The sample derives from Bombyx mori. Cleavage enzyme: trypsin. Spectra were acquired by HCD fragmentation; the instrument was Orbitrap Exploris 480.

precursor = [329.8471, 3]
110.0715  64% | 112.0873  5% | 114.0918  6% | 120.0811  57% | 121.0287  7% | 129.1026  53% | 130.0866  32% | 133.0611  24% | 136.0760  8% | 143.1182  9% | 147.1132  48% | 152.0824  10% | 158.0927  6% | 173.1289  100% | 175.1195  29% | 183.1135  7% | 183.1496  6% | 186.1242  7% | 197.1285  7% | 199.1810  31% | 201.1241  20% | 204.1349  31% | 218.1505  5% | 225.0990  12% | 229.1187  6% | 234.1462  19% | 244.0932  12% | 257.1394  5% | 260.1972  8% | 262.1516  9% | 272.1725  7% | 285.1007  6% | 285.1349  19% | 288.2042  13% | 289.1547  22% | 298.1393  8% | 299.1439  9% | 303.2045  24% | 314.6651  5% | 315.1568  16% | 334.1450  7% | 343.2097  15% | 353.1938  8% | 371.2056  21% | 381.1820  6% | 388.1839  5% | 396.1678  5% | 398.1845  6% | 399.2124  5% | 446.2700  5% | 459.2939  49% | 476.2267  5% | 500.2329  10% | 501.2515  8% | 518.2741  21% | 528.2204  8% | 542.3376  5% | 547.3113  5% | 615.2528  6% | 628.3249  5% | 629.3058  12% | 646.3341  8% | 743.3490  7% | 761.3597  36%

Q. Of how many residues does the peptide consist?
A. 8 residues long.

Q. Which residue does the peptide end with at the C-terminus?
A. The residue is lysine (K).

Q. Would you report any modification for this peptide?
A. No, nothing to report.

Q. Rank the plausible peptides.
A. {"LIDQFHSK": "very strong, 99%"}

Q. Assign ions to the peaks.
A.
110.0715: immonium H
120.0811: immonium F
129.1026: y1-H2O+
147.1132: y1+
761.3597: y6+
130.0866: y1-NH3+
199.1810: a2+
371.2056: y3+
518.2741: y4+
234.1462: y2+
315.1568: y5-NH3++
629.3058: y5-NH3+
646.3341: y5+
528.2204: internal DQFH
353.1938: y3-H2O+
501.2515: y4-NH3+
743.3490: y6-H2O+
381.1820: y6++
314.6651: y5-H2O++
628.3249: y5-H2O+

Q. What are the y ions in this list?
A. y1, y2, y3, y4, y5 and y6.

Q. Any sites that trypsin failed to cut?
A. None were missed.

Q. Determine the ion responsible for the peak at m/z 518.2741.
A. m/z 518.2741 represents y4+, namely the last 4 residues (FHSK), charge 1+.